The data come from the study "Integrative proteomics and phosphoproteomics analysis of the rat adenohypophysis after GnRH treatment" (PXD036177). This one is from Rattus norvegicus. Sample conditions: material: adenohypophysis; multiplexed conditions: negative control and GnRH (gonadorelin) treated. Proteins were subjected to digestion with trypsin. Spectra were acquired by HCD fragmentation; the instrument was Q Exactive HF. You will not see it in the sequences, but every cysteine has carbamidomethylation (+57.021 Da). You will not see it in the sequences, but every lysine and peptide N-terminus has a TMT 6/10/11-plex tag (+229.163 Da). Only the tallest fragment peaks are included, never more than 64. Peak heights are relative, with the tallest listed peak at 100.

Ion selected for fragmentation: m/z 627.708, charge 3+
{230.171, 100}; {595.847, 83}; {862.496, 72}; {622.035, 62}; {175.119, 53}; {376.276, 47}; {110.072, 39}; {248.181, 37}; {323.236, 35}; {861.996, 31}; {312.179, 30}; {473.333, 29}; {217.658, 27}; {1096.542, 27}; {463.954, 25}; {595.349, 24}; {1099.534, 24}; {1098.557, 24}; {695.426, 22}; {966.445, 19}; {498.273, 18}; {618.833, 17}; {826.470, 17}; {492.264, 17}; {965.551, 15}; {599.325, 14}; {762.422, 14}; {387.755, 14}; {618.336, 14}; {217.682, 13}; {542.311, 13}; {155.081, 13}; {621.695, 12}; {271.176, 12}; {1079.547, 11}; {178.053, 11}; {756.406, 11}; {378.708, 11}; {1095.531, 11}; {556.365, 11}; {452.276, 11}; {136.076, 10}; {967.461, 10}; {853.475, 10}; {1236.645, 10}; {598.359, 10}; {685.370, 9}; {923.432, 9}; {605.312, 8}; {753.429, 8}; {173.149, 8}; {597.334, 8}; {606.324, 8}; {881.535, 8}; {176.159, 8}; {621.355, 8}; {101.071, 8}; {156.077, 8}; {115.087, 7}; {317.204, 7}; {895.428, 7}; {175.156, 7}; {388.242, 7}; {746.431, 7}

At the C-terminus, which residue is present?
Lysine, i.e. K.

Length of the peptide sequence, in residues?
Peptide length = 9 residues.

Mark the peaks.
m/z 376.276: y1
m/z 323.236: y3++
m/z 387.755: y4++
m/z 452.276: y5++
m/z 695.426: y7++
m/z 463.954: y7+++
m/z 492.264: b2
m/z 1236.645: b6
m/z 618.833: b6++
m/z 753.429: b8++
m/z 621.695: precursor-H2O+++
m/z 622.035: precursor-NH3+++
m/z 230.171: tag ion

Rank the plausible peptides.
FDKEEEIRK
ID confidence: near certain, 99%